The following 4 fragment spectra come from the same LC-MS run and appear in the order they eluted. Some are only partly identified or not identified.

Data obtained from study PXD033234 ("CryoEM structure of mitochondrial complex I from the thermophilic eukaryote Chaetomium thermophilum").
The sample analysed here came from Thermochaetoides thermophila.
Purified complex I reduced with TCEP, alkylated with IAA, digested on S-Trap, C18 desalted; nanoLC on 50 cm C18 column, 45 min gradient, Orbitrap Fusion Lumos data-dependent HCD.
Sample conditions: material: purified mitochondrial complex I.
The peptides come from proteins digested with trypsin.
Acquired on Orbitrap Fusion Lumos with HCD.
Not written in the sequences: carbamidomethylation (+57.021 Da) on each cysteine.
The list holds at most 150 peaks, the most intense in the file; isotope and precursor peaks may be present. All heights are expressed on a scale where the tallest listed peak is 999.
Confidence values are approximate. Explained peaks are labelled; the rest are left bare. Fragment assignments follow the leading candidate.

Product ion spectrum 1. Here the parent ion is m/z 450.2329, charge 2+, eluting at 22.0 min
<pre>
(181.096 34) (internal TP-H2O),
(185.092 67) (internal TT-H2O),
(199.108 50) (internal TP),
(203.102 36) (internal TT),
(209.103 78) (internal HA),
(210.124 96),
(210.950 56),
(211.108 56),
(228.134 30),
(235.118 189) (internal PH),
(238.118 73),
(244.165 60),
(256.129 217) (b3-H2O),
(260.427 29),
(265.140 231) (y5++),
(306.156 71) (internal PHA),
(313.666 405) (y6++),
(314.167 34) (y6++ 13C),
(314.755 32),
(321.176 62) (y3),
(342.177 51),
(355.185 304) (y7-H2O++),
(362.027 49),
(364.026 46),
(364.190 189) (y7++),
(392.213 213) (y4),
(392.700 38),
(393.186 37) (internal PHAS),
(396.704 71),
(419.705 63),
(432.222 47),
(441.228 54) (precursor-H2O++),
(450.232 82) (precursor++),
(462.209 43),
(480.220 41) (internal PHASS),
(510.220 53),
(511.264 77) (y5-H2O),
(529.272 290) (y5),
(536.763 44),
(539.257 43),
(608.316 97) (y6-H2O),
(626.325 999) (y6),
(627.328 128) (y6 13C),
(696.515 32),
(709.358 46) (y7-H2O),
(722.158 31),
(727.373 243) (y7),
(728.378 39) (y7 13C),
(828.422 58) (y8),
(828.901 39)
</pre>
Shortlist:
  ATTPHASSK	confident
Elemental formula: C37H62N12O14; Precursor error: +0.4 ppm; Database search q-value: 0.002; Organism: Chaetomium thermophilum; Specificity: one end was not made by the enzyme

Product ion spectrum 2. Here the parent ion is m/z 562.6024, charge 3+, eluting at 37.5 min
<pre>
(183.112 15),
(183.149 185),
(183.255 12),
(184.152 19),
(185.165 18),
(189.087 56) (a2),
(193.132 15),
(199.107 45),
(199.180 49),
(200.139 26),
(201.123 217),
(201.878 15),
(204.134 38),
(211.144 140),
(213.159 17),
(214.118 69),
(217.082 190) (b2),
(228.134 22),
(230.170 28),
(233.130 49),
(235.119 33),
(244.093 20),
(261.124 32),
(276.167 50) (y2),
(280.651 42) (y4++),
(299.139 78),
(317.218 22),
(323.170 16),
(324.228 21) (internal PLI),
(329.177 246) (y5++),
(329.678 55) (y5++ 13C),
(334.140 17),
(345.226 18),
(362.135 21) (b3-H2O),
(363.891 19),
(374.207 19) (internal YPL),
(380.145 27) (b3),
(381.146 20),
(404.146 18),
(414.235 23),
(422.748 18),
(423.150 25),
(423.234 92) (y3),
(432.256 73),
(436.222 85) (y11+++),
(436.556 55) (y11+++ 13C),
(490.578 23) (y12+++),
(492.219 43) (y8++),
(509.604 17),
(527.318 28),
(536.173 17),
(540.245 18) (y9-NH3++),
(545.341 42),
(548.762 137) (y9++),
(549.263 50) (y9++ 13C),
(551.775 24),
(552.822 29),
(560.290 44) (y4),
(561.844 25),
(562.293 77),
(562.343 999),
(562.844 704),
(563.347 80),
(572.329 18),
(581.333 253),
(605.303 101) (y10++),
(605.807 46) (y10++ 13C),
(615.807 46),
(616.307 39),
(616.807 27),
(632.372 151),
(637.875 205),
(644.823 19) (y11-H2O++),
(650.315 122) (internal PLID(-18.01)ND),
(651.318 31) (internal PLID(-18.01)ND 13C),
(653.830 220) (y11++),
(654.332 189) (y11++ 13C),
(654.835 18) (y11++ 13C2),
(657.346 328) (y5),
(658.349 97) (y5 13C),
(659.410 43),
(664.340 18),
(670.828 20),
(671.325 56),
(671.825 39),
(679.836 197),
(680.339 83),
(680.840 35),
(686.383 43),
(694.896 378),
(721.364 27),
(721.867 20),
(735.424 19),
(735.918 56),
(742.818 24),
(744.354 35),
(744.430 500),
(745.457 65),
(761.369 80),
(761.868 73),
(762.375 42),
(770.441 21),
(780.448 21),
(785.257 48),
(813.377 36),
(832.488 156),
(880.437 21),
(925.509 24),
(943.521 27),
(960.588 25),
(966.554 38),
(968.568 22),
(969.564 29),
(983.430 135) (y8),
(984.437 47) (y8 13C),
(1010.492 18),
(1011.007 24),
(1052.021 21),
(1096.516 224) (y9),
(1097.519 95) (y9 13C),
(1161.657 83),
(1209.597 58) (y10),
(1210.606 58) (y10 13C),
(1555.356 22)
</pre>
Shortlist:
  TDYPLID(-18.01)NDPHFTR	possible
  TDYPLIDND(-18.01)PHFTR	possible
The site of the modification is ambiguous.
Organism: Chaetomium thermophilum

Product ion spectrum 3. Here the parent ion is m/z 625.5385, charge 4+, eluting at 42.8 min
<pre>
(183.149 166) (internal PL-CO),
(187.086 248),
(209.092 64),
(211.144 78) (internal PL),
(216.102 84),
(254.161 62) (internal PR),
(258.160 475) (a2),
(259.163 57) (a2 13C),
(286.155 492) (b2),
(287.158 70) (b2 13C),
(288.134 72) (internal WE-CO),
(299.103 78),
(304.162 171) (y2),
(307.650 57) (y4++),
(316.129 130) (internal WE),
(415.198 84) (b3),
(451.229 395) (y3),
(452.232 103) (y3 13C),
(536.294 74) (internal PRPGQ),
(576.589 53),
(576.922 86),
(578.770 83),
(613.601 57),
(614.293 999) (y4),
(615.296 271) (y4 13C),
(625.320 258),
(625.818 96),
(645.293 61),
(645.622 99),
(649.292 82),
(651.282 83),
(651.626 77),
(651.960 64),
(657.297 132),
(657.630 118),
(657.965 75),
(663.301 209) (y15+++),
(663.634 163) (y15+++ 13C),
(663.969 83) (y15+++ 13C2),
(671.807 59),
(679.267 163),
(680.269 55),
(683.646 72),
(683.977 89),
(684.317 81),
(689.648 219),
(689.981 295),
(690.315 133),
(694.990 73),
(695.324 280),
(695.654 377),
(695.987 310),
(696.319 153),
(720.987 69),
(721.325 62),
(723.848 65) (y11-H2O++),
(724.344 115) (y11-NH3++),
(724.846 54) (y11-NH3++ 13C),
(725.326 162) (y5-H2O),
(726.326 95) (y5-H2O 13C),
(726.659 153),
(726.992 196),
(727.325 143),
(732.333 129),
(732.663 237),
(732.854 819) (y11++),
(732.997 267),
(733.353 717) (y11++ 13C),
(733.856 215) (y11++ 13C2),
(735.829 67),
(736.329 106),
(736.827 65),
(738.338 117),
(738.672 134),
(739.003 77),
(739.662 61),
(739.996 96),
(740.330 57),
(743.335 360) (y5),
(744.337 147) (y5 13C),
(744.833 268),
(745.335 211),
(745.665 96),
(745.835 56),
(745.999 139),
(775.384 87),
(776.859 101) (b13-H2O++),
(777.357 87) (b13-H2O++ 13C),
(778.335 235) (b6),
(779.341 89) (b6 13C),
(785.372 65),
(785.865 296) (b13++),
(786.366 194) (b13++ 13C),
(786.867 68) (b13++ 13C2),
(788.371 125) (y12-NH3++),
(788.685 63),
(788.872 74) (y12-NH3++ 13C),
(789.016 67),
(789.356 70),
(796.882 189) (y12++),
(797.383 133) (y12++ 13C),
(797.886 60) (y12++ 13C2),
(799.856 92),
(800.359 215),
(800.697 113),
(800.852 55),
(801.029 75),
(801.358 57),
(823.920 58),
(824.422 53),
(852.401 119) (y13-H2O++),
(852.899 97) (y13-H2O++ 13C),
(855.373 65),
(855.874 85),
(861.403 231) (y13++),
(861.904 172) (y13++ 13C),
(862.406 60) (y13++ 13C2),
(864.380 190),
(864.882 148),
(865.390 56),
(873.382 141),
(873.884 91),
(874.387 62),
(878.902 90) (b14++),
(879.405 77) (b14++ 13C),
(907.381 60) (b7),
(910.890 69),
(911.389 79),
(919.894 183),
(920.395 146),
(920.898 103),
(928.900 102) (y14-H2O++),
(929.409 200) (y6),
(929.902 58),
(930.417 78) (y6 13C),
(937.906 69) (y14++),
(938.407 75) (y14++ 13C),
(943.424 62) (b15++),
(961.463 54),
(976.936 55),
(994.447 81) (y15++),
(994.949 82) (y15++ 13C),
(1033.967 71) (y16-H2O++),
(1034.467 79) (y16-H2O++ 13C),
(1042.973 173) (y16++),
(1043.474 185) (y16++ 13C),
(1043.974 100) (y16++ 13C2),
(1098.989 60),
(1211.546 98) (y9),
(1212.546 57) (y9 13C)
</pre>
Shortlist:
  VWEPLEEQPRPGQWEYFER plus an aluminium ion in place of three protons (+23.958 Da), site not determined	probable
Organism: Chaetomium thermophilum

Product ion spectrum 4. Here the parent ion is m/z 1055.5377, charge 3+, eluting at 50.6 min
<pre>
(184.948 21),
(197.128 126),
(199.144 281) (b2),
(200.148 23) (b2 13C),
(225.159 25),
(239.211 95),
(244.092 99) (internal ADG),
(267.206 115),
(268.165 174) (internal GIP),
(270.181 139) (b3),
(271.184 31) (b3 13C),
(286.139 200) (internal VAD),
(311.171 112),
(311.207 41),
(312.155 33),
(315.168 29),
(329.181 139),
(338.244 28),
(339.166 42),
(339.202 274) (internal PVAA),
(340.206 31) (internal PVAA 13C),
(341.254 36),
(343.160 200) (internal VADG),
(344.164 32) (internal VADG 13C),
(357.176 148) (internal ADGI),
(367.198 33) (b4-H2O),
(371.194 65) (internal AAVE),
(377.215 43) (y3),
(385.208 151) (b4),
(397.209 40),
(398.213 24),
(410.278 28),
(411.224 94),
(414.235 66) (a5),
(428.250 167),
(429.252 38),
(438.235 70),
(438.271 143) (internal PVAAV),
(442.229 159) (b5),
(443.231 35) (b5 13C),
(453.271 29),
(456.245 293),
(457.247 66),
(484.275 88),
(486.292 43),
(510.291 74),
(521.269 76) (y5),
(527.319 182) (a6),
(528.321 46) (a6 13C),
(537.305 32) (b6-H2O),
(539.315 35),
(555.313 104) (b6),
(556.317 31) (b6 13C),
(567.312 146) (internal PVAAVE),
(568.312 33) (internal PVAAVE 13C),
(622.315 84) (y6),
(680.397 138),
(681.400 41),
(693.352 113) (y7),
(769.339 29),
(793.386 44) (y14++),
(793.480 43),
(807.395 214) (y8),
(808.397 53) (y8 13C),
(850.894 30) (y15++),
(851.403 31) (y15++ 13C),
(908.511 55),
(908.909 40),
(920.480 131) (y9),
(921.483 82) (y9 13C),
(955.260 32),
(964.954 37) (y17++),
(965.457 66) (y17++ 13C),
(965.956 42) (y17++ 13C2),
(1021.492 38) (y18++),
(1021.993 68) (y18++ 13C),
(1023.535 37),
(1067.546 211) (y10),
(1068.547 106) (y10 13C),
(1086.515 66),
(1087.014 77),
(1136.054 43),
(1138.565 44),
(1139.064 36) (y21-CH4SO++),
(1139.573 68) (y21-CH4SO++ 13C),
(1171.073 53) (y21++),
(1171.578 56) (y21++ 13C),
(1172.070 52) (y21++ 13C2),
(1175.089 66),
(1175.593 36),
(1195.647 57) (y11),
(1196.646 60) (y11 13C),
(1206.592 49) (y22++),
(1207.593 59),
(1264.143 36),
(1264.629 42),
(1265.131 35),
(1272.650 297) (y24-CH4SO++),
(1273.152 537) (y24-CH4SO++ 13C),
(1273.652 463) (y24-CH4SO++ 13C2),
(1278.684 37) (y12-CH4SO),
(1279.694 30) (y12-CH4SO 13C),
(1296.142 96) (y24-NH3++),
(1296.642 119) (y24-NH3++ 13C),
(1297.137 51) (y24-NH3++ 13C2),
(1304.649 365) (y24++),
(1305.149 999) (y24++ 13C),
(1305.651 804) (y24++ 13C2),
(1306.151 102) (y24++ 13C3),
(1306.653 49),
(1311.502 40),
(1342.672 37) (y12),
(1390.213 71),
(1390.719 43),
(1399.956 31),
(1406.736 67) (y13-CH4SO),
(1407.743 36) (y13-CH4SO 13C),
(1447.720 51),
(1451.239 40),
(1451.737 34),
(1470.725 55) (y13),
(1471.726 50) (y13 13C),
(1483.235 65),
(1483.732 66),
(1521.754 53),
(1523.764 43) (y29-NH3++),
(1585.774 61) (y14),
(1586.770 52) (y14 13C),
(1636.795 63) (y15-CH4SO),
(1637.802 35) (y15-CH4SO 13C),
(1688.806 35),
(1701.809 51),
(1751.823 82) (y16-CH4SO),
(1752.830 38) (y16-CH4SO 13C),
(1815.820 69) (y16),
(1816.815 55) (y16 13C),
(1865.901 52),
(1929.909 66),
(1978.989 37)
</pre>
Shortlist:
  VVADGIPVAAVELLDDDQM(+15.99)KFINATGSTTR via the M+2 peak	confident
Elemental formula: C136H224N36O48S; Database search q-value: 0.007; Organism: Chaetomium thermophilum